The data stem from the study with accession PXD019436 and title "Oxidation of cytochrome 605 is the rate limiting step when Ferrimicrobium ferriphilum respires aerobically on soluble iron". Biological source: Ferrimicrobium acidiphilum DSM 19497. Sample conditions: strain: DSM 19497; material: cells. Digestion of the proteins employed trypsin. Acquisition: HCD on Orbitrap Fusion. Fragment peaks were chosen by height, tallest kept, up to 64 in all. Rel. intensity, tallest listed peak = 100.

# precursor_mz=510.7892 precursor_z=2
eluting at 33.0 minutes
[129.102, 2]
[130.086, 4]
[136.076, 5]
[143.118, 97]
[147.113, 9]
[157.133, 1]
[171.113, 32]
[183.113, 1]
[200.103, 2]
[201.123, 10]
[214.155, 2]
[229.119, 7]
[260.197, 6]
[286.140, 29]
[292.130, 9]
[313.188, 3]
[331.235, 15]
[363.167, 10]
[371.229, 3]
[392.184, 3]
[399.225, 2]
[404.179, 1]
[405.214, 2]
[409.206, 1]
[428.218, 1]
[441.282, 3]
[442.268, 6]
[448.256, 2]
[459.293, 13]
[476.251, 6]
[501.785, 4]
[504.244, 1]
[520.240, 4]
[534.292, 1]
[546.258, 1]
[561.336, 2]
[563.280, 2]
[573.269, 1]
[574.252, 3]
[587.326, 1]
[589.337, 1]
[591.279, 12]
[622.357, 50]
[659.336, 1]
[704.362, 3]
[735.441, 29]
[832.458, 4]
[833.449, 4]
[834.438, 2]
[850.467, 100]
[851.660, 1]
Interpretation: GLDLYQALK [99%]
Matched intensity: 92% | Cleavages seen: 7 of 8 | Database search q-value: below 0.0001 | Source protein: Uncharacterized protein (FEAC_07730, A0A0D8FWN4) | Species: Ferrimicrobium acidiphilum | Observed mass: 1019.564 Da | Stretches of unproven order: G1-L2
Annotation:
[129.102, 2] y1-H2O
[130.086, 4] y1-NH3
[136.076, 5] immonium Y
[143.118, 97] a2
[147.113, 9] y1
[157.133, 1] none
[171.113, 32] b2
[183.113, 1] none
[200.103, 2] int. QA
[201.123, 10] int. LD-CO
[214.155, 2] none
[229.119, 7] int. LD
[260.197, 6] y2
[286.140, 29] b3
[292.130, 9] int. YQ
[313.188, 3] int. QAL
[331.235, 15] y3
[363.167, 10] int. YQA
[371.229, 3] a4
[392.184, 3] int. DLY
[399.225, 2] b4
[404.179, 1] none
[405.214, 2] int. LYQ
[409.206, 1] none
[428.218, 1] none
[441.282, 3] y4-H2O
[442.268, 6] y4-NH3
[448.256, 2] none
[459.293, 13] y4
[476.251, 6] int. LYQA
[501.785, 4] precursor-H2O++
[504.244, 1] none
[520.240, 4] int. DLYQ
[534.292, 1] none
[546.258, 1] none
[561.336, 2] none
[563.280, 2] none
[573.269, 1] none
[574.252, 3] none
[587.326, 1] none
[589.337, 1] none
[591.279, 12] none
[622.357, 50] y5
[659.336, 1] none
[704.362, 3] none
[735.441, 29] y6
[832.458, 4] y7-H2O
[833.449, 4] y7-NH3
[834.438, 2] none
[850.467, 100] y7
[851.660, 1] none